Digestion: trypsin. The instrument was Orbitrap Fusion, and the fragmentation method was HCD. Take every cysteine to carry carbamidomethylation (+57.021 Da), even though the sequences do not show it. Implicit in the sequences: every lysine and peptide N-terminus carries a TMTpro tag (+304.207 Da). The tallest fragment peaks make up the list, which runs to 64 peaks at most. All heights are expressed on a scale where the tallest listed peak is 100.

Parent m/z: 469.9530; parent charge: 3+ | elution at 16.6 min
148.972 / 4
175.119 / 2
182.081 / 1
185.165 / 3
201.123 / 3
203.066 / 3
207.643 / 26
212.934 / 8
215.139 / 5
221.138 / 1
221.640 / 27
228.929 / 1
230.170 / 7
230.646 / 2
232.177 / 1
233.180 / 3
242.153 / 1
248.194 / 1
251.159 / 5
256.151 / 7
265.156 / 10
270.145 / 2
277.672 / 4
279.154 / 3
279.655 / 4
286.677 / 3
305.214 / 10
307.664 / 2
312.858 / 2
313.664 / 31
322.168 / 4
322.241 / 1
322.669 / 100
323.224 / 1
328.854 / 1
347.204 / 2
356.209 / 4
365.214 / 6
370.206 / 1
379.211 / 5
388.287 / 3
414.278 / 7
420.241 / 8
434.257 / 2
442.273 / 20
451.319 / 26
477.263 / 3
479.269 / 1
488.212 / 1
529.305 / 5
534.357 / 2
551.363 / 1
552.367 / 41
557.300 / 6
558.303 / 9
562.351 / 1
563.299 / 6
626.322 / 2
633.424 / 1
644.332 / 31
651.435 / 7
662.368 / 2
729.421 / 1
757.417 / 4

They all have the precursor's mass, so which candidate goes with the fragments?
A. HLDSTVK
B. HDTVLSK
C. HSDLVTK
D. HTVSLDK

C (HSDLVTK).

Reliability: 99%
Peak assignments: 201.123 internal VT, 203.066 internal SD, 221.640 b1^2+, 256.151 b2-H2O^2+, 265.156 b2^2+, 305.214 intact tag, 313.664 b3-H2O^2+, 322.669 b3^2+, 370.206 b4-H2O^2+, 379.211 b4^2+, 414.278 a1, 442.273 b1, 451.319 y1, 479.269 b6^2+, 529.305 b2, 534.357 y2-H2O, 552.367 y2, 626.322 b3-H2O, 633.424 y3-H2O, 644.332 b3, 651.435 y3, 729.421 a4, 757.417 b4